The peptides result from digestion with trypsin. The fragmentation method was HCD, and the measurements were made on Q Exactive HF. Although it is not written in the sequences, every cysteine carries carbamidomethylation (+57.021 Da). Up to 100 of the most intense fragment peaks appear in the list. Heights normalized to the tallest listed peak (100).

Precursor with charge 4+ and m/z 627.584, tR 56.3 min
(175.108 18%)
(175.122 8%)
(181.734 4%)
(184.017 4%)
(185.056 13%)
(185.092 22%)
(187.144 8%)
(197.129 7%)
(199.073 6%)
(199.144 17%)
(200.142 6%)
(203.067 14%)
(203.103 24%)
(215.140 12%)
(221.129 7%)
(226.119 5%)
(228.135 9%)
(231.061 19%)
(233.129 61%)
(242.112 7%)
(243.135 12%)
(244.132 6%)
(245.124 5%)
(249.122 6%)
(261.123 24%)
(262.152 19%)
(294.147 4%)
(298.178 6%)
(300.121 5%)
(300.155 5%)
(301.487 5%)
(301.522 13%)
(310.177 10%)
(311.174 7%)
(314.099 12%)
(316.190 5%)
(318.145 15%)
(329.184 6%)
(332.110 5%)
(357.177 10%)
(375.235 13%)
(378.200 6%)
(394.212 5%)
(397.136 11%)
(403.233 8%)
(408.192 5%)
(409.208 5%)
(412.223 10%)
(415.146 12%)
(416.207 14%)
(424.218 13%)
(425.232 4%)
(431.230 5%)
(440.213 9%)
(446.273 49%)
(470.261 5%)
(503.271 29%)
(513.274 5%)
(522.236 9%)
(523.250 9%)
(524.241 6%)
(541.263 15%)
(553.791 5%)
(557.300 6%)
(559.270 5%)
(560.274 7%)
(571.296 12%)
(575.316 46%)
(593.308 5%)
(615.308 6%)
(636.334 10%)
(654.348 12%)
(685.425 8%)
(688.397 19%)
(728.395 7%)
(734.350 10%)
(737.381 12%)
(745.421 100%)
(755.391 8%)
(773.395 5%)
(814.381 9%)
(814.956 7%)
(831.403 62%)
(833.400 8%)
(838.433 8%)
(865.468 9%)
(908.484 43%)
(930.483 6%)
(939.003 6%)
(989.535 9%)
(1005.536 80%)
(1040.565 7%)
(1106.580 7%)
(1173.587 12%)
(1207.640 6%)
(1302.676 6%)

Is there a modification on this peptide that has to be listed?
No modification to report.

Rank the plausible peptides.
VVDDTTFTITLKDKVPYFNYK
Estimated confidence: 99%

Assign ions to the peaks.
b2 = 199.14 | y2 = 310.18 | y6++ = 416.21 | y3 = 424.22 | y4 = 571.30 | y5 = 734.35 | y6-NH3 = 814.38 | y13++ = 814.96 | y6 = 831.40 | y14++ = 865.47 | y7 = 930.48 | y15++ = 939.00 | y16++ = 989.54 | y9 = 1173.59
Likely interfering peptide: TTGGLELTTPYGLEAISR, 3+, precursor 627.00. Ions: b2 = 203.10 | y2 = 262.15 | y3 = 375.24 | y4 = 446.27 | b6 = 559.27 | y5 = 575.32 | y6 = 688.40 | y7 = 745.42 | y8 = 908.48 | y9 = 1005.54 | y10 = 1106.58